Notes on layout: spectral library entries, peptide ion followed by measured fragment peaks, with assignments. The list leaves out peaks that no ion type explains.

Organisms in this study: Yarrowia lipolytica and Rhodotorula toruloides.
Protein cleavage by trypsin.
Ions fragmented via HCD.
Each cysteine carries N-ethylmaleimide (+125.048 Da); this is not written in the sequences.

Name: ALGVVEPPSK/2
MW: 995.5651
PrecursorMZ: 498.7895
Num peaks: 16
129.101 12 y1-H2O
130.085 2 y1-NH3
147.112 5 y1
157.133 61 a2
185.127 25 b2
242.149 21 b3
313.222 17 a4
331.197 4 y3
341.218 7 b4
428.249 58 y4
489.781 5 prec-H2O++
539.283 6 y5-H2O
557.292 14 y5
656.361 52 y6
755.427 9 y7
812.450 100 y8
How sure: 99%

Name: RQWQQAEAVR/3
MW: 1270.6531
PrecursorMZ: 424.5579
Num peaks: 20
159.090 21 Imm-W
175.118 40 y1
201.085 11 int. AE
236.126 13 b3++
274.186 18 y2
285.166 46 b2
300.155 20 b4++
345.223 62 y3
443.251 23 a3
456.256 19 y4-H2O
471.245 50 b3
474.266 97 y4
545.303 100 y5
571.310 17 a4
599.304 79 b4
656.336 26 y6-NH3
673.363 47 y6
699.367 12 a5
710.335 10 b5-NH3
727.363 28 b5
How sure: 99%